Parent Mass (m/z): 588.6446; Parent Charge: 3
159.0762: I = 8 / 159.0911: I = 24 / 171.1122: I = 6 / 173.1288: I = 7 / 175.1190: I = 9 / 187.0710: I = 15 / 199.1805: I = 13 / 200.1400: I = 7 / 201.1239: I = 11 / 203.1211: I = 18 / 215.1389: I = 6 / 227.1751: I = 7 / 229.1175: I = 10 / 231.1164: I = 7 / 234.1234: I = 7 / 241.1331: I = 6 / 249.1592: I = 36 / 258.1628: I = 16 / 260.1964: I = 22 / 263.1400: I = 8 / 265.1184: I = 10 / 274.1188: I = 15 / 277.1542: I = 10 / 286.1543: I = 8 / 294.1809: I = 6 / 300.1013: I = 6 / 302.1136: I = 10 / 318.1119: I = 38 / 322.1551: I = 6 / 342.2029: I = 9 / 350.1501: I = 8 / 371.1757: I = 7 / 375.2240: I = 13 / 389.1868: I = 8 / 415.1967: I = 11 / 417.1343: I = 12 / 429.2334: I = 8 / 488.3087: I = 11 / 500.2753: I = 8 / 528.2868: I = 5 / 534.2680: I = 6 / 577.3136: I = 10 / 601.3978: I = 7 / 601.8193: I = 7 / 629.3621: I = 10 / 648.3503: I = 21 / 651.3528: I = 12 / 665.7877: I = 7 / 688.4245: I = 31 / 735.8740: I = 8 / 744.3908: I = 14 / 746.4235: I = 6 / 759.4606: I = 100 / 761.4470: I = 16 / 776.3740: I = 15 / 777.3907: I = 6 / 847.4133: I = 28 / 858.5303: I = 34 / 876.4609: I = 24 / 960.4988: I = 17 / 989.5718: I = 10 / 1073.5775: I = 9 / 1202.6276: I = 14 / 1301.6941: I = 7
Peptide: IYWVELLAGDKAEEK, 0.99
PTMs: none
Chemical formula: C82H126N18O25
Mass error: -1.2 ppm
Intensity explained: 25%
Bonds covered: 7 of 14
Residues the ladder does not order: I1-Y2, G9-K15
Peak labels: 249.16 (a2), 847.41 (y8), 159.09 (imm W), 960.50 (y9), 776.37 (y7), 744.39 (y13 2+), 1202.63 (y11), 651.35 (y12 2+), 415.20 (int(WVE)), 277.15 (b2), 1073.58 (y10), 342.20 (int(VEL)), 601.82 (y11 2+), 1301.69 (y12), 528.29 (y10-H2O 2+)

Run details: The biological material was derived from Aquifex aeolicus. The sample: strain: VF5; material: cells; medium: SME mineral medium with thiosulfate under H2/CO2; time: late exponential phase; extract: total protein extract (5% SDS), S-Trap digestion. Protein cleavage by trypsin. Instrument: Q Exactive, HCD.